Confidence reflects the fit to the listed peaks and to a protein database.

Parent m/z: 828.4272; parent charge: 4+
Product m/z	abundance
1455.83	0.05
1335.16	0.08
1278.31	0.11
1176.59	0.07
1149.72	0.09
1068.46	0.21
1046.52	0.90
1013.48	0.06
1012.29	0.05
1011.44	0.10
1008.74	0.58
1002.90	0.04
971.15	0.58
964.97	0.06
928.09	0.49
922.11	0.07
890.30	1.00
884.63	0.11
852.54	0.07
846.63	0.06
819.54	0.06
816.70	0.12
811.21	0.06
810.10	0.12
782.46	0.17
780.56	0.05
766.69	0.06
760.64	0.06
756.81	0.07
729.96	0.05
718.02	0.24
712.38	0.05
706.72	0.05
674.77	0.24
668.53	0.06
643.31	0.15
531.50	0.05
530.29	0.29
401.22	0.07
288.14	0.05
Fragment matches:
- 288.14: y2+
- 401.22: y3+
- 530.29: y4+
- 643.31: y5+
- 884.63: y7+
- 1013.48: y8+
- 1176.59: y9+
- 668.53: b8++
- 718.02: b9++
- 782.46: b10++
- 890.30: b12++
- 1011.44: b14++
- 1068.46: b15++
- 1149.72: b16++
- 1278.31: b18++
- 1455.83: b21++
Best hit: [TMT6plex]-C[Carbamidomethyl]K[TMT6plex]GTDDEAVETNNELYEQLLELIR
How sure: firm, 99%
Formula: C136[13C]8H234N34[15N]2O50S
Precursor mass error: -0.2 ppm
Share of listed intensity explained: 41%
Source protein: Mevalonate kinase (ERG12, P07277)
Taxon: Saccharomyces cerevisiae

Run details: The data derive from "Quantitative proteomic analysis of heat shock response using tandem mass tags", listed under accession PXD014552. Species sampled: Saccharomyces cerevisiae. Sample conditions: run type: fraction series; method: TMT 2-plex, multinotch SPS-MS3, Orbitrap Fusion; fraction: super-fraction 5. Fragments were measured at unit resolution, so match them within 0.5 m/z.